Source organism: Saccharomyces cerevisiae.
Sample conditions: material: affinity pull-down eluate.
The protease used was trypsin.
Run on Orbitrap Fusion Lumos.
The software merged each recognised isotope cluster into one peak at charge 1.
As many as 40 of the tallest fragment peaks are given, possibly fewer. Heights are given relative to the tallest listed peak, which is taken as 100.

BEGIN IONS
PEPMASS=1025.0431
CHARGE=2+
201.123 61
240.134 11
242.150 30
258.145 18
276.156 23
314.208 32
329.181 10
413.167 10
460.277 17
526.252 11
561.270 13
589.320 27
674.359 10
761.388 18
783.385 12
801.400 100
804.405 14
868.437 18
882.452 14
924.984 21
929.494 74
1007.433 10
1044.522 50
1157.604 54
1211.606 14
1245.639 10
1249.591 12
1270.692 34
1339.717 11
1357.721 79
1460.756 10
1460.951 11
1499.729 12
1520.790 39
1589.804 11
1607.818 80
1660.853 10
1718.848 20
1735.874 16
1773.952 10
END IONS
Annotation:
m/z 276.156: y2
m/z 460.277: y4
m/z 589.320: y5
m/z 801.400: y7
m/z 929.494: y8
m/z 1044.522: y9
m/z 1157.604: y10
m/z 1270.692: y11
m/z 1357.721: y12
m/z 1520.790: y13
m/z 1607.818: y14
m/z 804.405: y14^2+
m/z 1735.874: y15
m/z 868.437: y15^2+
m/z 924.984: y16^2+
m/z 201.123: b2
m/z 314.208: b3
m/z 1460.756: b13
m/z 1589.804: b14
m/z 1660.853: b15
m/z 258.145: y2-H2O
m/z 783.385: y7-H2O
m/z 1339.717: y12-H2O
m/z 1718.848: y15-NH3
m/z 761.388: b7-H2O
m/z 242.150: internal IQ
m/z 329.181: internal IQS
m/z 413.167: internal PDEA
m/z 526.252: internal PDEAI
Hits: {"SLIQSYSLLDKPDEAIEK": 0.99}
Mods: none
Calculated mass: 2048.0678 Da
Mass error: +1.9 ppm
Cleavages seen: 14 of 17
Species: Saccharomyces cerevisiae
Observed mass: 2048.072 Da
Residues whose order the peaks leave open: S1-L2, P12-D13, E17-K18